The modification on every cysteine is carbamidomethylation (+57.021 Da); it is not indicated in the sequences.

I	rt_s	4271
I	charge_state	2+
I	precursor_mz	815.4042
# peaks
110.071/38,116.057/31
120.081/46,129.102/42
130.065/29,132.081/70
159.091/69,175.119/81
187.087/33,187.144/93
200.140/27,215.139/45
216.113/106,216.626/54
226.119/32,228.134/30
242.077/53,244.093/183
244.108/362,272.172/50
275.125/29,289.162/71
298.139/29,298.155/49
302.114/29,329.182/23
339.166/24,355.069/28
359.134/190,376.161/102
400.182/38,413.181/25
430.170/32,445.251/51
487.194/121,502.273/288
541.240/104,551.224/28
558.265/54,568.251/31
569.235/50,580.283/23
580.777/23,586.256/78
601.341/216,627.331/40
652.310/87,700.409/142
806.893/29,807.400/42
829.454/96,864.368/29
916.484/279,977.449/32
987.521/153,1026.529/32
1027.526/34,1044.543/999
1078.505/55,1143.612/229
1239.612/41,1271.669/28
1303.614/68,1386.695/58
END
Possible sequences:
#1 GWDQVGASEVVGGVNR (prob. 0.99)
Modified residues: none; Molecular formula: C69H108N22O24; Theoretical neutral mass: 1628.7907 Da; Precursor mass error: +1.9 ppm; Intensity explained: 75%; Bond coverage: 13 of 15; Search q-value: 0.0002; Protein match: MICOS complex subunit MIC60 (A0A0F7SIR0); Protein positions: 133-148
What each peak is:
  159.091 immonium W
  175.119 y1
  200.140 internal-QV-28
  216.113 a2
  228.134 internal-QV
  244.093 internal-DQ
  244.108 b2
  289.162 y2
  302.114 internal-WD
  359.134 b3
  400.182 internal-DQVG
  430.170 internal-WDQ
  445.251 y4
  487.194 b4
  502.273 y5
  558.265 a5
  568.251 b5-18
  569.235 b5-17
  586.256 b5
  601.341 y6
  627.331 y13-18^2
  700.409 y7
  806.893 parent-17^2
  807.400 parent-17^2 13C
  829.454 y8
  916.484 y9
  987.521 y10
  1026.529 y11-18
  1027.526 y11-17
  1044.543 y11
  1143.612 y12
  1271.669 y13
  1386.695 y14
Probable second peptide in the scan: TINPQTLMM[+15.9949]GQEPR/2 at m/z 816.40, with b2 215.139, y2 272.172, b3 329.182, y7 864.368, y8 977.449, y9 1078.505, y11 1303.614

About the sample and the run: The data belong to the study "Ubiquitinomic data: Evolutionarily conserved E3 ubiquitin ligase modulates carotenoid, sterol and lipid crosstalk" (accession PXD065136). Taxonomy: Phaffia rhodozyma. The sample: strain: CBS 6938; genotype: wild type; material: cells; time: 12 h culture; extract: K-ε-GG ubiquitin remnant peptide enrichment. Protease for the digest: trypsin. Run on Q Exactive HF-X, fragmented with HCD.